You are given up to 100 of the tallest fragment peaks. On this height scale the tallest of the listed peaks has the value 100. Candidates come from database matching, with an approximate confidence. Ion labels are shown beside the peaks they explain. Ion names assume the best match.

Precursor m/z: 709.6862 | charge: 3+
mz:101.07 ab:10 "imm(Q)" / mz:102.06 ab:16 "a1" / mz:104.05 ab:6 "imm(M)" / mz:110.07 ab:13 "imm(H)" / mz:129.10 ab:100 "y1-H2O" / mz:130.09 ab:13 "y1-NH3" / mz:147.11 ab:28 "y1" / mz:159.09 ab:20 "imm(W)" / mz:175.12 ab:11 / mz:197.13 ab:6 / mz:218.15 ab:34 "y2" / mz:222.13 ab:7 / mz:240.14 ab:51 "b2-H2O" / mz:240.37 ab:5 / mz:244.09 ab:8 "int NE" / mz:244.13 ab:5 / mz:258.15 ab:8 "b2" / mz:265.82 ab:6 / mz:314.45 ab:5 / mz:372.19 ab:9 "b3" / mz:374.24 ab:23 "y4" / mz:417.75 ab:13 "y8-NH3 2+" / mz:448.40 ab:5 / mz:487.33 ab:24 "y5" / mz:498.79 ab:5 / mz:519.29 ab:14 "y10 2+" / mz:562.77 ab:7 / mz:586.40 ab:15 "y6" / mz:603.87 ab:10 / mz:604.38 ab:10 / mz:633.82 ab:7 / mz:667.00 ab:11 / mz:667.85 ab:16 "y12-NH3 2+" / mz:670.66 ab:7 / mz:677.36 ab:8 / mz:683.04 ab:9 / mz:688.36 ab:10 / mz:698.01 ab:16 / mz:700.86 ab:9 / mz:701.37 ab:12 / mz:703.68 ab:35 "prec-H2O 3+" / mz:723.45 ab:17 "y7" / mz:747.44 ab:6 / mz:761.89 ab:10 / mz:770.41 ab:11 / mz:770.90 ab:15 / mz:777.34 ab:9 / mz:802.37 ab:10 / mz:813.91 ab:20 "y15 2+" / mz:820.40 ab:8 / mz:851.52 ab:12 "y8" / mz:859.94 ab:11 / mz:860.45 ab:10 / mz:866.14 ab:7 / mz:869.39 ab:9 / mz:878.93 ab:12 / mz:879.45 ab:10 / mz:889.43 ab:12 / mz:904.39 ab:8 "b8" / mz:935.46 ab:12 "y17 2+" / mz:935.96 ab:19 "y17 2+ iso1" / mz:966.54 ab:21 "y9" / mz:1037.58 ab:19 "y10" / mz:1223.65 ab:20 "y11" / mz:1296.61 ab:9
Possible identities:
* EKNESGMQWADQHVIGVAK | near certain
Modifications: none; Formula: C91H143N27O30S; Calculated mass: 2126.0215 Da; Intensity explained: 65%; Bond coverage: 13 of 18; Species: Acididesulfobacillus acetoxydans; Residues whose order the peaks leave open: E1-K2, S5-Q8, G16-V17

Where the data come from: The biological material was derived from Acididesulfobacillus acetoxydans. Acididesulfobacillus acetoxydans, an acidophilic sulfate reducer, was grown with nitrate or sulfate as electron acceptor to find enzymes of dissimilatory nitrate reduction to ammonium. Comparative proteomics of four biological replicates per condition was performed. Conditions of this sample: strain: DSM 29876; material: cells; medium: anoxic basal medium with glycerol and yeast extract; time: mid-exponential phase; treatment: sulfate as electron acceptor (20 mM sulfate). Proteolysis: trypsin. Acquisition details: instrument Orbitrap Exploris 480, fragmentation HCD.